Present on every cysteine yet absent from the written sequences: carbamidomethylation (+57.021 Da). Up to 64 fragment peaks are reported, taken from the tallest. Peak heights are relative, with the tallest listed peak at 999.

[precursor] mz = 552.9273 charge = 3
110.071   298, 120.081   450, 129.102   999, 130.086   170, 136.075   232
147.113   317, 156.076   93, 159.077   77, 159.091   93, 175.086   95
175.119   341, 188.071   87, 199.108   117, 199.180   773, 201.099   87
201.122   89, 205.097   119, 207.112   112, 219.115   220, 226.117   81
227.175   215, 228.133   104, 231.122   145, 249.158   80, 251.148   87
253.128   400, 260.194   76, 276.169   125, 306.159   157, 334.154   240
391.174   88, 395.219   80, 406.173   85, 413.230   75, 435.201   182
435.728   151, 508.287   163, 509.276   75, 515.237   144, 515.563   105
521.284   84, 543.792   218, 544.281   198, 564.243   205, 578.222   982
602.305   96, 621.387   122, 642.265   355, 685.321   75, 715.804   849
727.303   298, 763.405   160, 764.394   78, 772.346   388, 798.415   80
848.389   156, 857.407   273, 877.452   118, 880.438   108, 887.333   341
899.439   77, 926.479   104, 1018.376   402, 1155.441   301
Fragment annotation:
110.071,imm(H)
120.081,imm(F)
136.075,imm(Y)
175.119,y1
199.180,a2
227.175,b2
276.169,int. FK
413.230,int. FKH
435.201,y3
564.243,y4
578.222,y8++
621.387,b5-H2O
642.265,y9++
715.804,y10++
727.303,y5
772.346,y11++
887.333,y6
1018.376,y7
1155.441,y8
Peptide matches:
- LLFKHMCYEMER: confident
Precursor error: -1.3 ppm
Intensity explained: 51%
Observed mass: 1655.760 Da
Order not shown by the fragments: M10-E11

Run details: Experimental condition: run type: standard. MS/MS fragmentation: HCD. Material: synthetic peptides.